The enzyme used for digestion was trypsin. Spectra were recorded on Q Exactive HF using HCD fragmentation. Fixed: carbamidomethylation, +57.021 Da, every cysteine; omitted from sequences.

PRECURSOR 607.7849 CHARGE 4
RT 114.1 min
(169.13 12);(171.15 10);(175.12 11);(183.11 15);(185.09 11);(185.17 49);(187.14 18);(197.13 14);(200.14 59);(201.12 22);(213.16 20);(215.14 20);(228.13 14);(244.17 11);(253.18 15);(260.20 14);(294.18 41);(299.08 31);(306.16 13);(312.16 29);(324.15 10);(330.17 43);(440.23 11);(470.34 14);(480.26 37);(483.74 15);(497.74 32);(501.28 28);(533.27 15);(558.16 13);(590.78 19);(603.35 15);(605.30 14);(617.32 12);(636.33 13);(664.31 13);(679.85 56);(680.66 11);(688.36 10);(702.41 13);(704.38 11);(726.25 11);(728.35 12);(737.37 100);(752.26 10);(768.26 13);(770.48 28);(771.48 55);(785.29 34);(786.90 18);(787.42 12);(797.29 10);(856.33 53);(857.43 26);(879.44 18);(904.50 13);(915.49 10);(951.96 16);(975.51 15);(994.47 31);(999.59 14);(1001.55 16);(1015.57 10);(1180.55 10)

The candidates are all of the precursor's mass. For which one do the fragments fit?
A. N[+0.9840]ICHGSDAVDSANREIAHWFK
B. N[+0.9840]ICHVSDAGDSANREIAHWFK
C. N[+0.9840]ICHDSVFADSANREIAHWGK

N[+0.9840]ICHGSDAVDSANREIAHWFK (A). The number of matched b and y ions is 12 for A, 9 for B and 2 for C.

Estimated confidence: high
Ions assigned:
a2: 201.12
y2: 294.18
y3: 480.26
y4: 617.32
y10++: 636.33
y11++: 679.85
y18+++: 680.66
y5: 688.36
y12-H2O++: 728.35
y12++: 737.37
b7-NH3: 768.26
b7: 785.29
y13++: 786.90
b8: 856.33
y17++: 951.96